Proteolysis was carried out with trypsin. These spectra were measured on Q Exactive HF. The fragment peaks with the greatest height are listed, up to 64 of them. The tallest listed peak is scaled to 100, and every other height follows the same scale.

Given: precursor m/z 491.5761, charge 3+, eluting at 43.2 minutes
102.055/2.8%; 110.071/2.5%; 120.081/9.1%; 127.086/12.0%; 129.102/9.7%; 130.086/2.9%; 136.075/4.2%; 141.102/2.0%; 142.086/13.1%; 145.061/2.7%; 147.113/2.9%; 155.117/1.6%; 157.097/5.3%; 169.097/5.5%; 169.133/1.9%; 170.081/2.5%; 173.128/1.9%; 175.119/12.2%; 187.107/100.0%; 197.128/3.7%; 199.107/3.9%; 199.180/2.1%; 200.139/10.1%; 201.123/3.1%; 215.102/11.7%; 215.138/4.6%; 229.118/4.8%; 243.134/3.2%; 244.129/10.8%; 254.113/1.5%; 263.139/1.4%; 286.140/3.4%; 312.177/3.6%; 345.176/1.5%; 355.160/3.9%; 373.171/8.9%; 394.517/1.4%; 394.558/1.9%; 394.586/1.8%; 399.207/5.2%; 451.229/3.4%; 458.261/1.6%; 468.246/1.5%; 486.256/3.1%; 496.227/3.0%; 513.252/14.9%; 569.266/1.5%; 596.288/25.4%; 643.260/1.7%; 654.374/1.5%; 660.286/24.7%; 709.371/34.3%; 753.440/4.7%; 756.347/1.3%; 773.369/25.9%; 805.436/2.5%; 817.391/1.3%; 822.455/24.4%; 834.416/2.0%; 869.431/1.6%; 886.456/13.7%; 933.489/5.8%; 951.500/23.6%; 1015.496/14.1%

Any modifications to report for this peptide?
Yes, the peptide carries oxidation on M9.

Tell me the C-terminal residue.
It is arginine (R).

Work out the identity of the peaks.
y1 175.119
y2 312.177
y3 399.207
y4 513.252
y5 660.286
y6 773.369
y7 886.456
y8 1015.496
b2 215.102
y4-NH3 496.227
y5-CH4SO 596.288
y5-NH3 643.260
y6-CH4SO 709.371
y6-NH3 756.347
y7-CH4SO 822.455
y7-NH3 869.431
y8-CH4SO 951.500
a2 187.107
GV-CO internal 129.102
SG internal 145.061
GV internal 157.097
VE-CO internal 201.123
EL-CO internal 215.138
VE internal 229.118
EL internal 243.134
VSG internal 244.129
GVE internal 286.140
SGVE internal 373.171
E immonium 102.055
H immonium 110.071

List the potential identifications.
DVSGVELLM[+15.9949]NSHR, probability 0.99

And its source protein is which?
Spectrin beta chain (A0A3Q0KNV9), residues 1952 to 1964.

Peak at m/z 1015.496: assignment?
Peak at m/z 1015.496, assigned y8: the last 8 residues (ELLMNSHR), charge 1+.

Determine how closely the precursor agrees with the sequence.
Error -1.7 ppm vs. calculated m/z 491.5769.

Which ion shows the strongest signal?
m/z 187.107, ion a2, the first 2 residues (DV), charge 1+, minus CO.